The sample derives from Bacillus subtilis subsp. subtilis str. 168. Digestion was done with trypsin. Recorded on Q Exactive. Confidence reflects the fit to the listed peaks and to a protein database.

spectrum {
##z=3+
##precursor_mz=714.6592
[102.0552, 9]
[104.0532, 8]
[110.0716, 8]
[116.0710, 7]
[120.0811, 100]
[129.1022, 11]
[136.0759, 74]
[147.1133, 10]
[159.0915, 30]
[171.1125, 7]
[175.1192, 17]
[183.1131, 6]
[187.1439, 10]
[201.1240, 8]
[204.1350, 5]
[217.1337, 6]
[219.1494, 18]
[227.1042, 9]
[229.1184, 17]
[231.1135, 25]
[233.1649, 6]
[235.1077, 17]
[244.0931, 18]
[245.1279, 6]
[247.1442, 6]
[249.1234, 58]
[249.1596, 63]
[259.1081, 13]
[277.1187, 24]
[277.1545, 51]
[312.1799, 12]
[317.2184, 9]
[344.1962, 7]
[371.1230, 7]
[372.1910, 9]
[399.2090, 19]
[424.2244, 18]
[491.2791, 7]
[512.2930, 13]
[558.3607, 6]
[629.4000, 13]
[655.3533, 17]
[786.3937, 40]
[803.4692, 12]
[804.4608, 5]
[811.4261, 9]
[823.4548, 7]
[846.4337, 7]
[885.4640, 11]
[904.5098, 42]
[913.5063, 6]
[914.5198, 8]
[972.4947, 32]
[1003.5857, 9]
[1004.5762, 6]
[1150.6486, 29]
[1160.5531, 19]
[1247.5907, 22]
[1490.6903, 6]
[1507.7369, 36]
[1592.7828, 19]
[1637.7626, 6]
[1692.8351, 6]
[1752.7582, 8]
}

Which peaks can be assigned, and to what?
[(102.0552, "a1"), (104.0532, "immonium M"), (110.0716, "immonium H"), (120.0811, "immonium F"), (175.1192, "y1"), (249.1234, "a2"), (259.1081, "b2-H2O"), (277.1187, "b2"), (312.1799, "y2"), (372.1910, "b3-H2O"), (399.2090, "y3"), (512.2930, "y4"), (655.3533, "y5"), (786.3937, "y6"), (885.4640, "y7"), (972.4947, "y8"), (1160.5531, "y10"), (1247.5907, "y11"), (1490.6903, "y13"), (1637.7626, "y14"), (1752.7582, "y15")]

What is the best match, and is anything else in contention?
1. EFIDFNESGMSVME[+14.0157]LSHR (prob. 0.90)

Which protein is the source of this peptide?
Phosphoserine aminotransferase (serC, P80862), residues 25 to 42.

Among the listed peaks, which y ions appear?
y1, y2, y3, y4, y5, y6, y7, y8, y10, y11, y13, y14 and y15.